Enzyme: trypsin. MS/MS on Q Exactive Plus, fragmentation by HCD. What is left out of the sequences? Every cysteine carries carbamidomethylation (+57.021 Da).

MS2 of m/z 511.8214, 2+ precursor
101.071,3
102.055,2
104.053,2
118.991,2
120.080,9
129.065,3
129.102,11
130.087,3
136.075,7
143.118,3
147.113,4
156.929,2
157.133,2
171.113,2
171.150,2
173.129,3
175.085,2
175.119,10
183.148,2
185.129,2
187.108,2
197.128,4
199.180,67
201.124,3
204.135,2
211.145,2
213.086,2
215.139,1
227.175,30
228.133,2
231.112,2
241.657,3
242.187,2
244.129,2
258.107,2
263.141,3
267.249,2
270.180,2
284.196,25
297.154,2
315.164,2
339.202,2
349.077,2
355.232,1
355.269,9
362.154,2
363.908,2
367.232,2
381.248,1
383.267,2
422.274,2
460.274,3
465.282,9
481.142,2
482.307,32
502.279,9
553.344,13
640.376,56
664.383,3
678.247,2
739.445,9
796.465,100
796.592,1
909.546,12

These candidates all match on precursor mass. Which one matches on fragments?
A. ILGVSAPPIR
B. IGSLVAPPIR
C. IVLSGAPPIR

Option A. The number of matched b and y ions is 10 for A, 5 for B and 4 for C.

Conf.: confident
Fragment annotation: 143.12 -> internal-LG-CO, 171.11 -> internal-LG, 175.12 -> y(1), 183.15 -> internal-PI-CO, 187.11 -> internal-VS, 199.18 -> a(2), 211.15 -> internal-PI, 227.18 -> b(2), 244.13 -> internal-GVS, 270.18 -> internal-LGV, 284.20 -> b(3), 315.16 -> internal-GVSA, 355.27 -> a(4), 383.27 -> b(4), 465.28 -> y(4)-NH3, 482.31 -> y(4), 553.34 -> y(5), 640.38 -> y(6), 739.45 -> y(7), 796.47 -> y(8), 909.55 -> y(9)